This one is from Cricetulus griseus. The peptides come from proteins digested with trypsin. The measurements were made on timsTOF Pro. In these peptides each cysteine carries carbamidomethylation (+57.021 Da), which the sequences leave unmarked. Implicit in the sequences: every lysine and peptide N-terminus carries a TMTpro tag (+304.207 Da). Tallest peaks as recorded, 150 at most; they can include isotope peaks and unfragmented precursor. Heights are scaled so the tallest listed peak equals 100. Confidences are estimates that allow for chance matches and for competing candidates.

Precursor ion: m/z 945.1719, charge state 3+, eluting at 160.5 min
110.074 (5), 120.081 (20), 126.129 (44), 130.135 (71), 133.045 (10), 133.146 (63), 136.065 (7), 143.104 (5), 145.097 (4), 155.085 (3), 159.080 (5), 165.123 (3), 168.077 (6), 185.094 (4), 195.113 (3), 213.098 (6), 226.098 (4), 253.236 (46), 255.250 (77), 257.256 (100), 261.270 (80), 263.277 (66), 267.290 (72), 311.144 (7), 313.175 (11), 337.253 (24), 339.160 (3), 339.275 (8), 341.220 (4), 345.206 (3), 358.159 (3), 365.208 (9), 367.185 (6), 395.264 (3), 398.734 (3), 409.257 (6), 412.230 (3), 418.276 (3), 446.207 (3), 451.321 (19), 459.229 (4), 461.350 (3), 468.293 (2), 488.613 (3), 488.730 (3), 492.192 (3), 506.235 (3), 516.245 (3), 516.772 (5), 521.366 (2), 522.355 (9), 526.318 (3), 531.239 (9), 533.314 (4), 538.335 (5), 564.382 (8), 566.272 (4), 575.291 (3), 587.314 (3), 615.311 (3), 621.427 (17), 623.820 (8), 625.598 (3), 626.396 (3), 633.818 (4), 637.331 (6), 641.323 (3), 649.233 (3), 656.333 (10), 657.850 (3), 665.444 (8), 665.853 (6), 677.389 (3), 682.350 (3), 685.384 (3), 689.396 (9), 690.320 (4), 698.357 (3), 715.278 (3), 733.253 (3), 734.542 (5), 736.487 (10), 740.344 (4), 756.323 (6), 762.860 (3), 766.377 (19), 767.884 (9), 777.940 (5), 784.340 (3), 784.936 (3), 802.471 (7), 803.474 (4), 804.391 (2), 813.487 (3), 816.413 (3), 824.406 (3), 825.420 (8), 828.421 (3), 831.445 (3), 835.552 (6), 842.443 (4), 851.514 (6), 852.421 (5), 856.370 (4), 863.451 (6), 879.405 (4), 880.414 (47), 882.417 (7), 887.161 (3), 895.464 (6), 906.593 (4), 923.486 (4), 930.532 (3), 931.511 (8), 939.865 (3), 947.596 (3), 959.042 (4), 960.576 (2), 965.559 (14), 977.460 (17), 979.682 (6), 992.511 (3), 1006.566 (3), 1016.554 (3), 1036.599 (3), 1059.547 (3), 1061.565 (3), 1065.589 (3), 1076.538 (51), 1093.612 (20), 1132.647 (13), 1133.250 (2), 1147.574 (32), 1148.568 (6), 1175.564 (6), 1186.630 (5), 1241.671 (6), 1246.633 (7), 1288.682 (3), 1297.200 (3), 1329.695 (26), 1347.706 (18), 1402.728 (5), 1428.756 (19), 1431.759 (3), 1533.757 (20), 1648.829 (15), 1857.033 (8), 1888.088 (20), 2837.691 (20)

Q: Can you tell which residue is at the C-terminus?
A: Lysine (K).

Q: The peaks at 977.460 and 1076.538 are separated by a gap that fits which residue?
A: A gap of 99.078 fits valine (V), residue mass 99.068.

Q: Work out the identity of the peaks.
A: 451.321 is y1 +K, 665.444 is y3 +TL, 736.487 is y4 +A, 851.514 is y5 +D, 965.559 is y6 +N, 1036.599 is y7 +A, 1093.612 is y8 +G, 1857.033 is y15, 637.331 is b4, 766.377 is b5 +E, 880.414 is b6 +N, 977.460 is b7 +P, 1076.538 is b8 +V, 1147.574 is b9 +A, 1246.633 is b10 +V, 1347.706 is b11 +T, 685.384 is y10-H2O++, 1329.695 is b11-H2O, 1428.756 is b12-H2O, 852.421 is a6, 120.081 is Imm-F, 126.129 is tag reporter, 130.135 is tag reporter, 133.146 is tag reporter, 1148.568 is b9 13C

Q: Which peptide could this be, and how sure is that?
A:
1. GSGMENPVAVTVFFGANDATLK - 99%
Likely also present: ANQAIQMACQNLVDPGSSPSQVLSAATIVAK, 4+, precursor 945.26. Ions: 522.355 is y2, 621.427 is y3, 802.471 is b5, 835.552 is y5, 906.593 is y6, 930.532 is b6, 1061.565 is b7